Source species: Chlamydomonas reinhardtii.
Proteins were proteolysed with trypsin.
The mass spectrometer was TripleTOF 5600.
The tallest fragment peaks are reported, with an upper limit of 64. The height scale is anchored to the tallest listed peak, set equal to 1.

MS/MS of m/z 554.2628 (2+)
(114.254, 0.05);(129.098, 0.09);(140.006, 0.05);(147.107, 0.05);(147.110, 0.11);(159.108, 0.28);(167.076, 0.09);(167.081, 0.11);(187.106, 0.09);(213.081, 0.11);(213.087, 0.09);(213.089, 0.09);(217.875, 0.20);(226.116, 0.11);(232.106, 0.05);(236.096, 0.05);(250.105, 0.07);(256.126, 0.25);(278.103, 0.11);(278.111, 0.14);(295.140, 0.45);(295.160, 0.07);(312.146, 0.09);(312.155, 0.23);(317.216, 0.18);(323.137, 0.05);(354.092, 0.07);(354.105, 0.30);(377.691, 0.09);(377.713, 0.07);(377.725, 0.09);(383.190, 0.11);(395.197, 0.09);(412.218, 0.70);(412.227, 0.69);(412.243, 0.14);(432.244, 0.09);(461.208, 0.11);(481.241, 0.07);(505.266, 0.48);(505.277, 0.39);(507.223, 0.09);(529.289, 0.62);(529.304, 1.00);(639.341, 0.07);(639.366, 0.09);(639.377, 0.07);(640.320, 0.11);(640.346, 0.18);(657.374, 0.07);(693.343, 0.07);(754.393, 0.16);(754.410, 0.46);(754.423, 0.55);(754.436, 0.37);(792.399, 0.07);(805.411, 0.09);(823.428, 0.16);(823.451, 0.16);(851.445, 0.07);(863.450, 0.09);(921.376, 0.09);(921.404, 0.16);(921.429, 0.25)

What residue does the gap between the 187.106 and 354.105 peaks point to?
Here the gap is 166.999, a match for serine (S) with phosphorylation with its residue mass of 166.998.

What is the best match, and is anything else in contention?
#1 SVS(ph)PQPDVAK, 0.99

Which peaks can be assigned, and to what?
147.110 = y1+ | 187.106 = b2+ | 256.126 = b3-H3PO4+ | 312.155 = internal PDV | 317.216 = y3+ | 354.105 = b3+ | 377.713 = y7++ | 383.190 = internal PDVA | 412.218 = y8-H3PO4++ | 432.244 = y4+ | 461.208 = y8++ | 481.241 = b5-H3PO4+ | 505.266 = p-H3PO4++ | 529.304 = y5+ | 639.341 = y6-H2O+ | 640.320 = y6-NH3+ | 754.410 = y7+ | 792.399 = b8-H3PO4+ | 823.428 = y8-H3PO4+ | 921.404 = y8+

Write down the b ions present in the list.
b2 and b3.

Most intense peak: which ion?
For m/z 529.304, the assignment is y5+: the last 5 residues (PDVAK), charge 1+.

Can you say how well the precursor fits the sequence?
Taking 554.2577 as the calculated m/z, the error equals +9.1 ppm.